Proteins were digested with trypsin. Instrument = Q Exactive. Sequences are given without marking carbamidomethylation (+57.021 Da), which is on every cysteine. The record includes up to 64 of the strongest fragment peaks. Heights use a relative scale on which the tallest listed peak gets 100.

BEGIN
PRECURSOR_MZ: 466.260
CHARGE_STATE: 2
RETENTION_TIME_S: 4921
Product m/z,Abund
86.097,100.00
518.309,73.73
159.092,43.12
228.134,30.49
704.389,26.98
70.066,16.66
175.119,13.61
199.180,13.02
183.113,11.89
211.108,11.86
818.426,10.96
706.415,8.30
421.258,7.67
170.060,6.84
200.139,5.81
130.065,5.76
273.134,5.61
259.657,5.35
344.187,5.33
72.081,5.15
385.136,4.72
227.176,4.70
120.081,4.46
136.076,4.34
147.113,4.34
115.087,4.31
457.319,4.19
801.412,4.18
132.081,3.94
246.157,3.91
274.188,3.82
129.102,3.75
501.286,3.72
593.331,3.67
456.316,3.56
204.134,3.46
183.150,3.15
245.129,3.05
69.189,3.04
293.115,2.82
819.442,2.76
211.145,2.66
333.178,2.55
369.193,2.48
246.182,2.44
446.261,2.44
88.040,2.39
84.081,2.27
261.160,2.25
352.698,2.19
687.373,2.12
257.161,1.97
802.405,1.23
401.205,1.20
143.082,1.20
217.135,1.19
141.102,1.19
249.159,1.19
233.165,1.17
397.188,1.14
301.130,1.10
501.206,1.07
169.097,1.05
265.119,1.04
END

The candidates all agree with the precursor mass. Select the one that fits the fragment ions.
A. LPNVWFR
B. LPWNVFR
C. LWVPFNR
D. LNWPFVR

LNWPFVR, candidate D. b and y ions with a match: 3 for A, 4 for B, 2 for C and 9 for D.

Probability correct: 99%
Fragment matches:
86.097	imm L/I
518.309	y4
159.092	imm W
228.134	b2
704.389	y5
70.066	imm P
175.119	y1
211.108	b2-NH3
818.426	y6
421.258	y3
200.139	a2
273.134	NW-CO internal
259.657	y4 2+
344.187	y5-NH3 2+
72.081	imm V
120.081	imm F
801.412	y6-NH3
274.188	y2
501.286	y4-NH3
245.129	PF internal
352.698	y5 2+
257.161	y2-NH3
401.205	y6-NH3 2+
217.135	PF-CO internal
397.188	b3-NH3
301.130	NW internal
Another precursor seems to contribute: LIIFLEGK (2+), giving y1 147.113, y2 204.134, b2 227.176, y3 333.178, y4 446.261, y5 593.331, y6 706.415